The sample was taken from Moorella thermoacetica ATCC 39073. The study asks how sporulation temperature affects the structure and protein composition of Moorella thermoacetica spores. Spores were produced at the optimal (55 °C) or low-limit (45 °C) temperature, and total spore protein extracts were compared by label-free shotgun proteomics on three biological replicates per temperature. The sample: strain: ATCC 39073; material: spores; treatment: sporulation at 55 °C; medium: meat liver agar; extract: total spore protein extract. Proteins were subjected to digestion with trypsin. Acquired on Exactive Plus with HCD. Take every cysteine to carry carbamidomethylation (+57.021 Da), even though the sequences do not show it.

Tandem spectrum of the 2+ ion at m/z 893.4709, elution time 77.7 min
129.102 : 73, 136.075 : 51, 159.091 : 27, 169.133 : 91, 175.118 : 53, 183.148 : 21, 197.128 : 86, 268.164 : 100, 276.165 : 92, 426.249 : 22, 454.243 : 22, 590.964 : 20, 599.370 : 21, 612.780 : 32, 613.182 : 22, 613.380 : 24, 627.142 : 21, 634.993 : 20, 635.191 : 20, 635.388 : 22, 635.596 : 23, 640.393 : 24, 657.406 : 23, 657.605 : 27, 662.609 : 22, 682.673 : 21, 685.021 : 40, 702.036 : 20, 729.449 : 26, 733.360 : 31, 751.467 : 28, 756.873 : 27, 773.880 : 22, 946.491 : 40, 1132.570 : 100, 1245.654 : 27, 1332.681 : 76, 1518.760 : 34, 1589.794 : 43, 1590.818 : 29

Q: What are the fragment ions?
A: 175.12: y1+ +R; 276.17: y2+ +T; 946.49: y8+; 1132.57: y9+ +W; 1245.65: y10+ +I; 1332.68: y11+ +S; 1518.76: y12+ +W; 1589.79: y13+ +A; 197.13: b2+ +PV; 268.16: b3+ +A; 454.24: b4+ +W; 169.13: a2+; 426.25: a4+; 159.09: imm(W)

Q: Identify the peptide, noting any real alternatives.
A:
1. PVAWSIWNVTQLDTR (firm, 99%)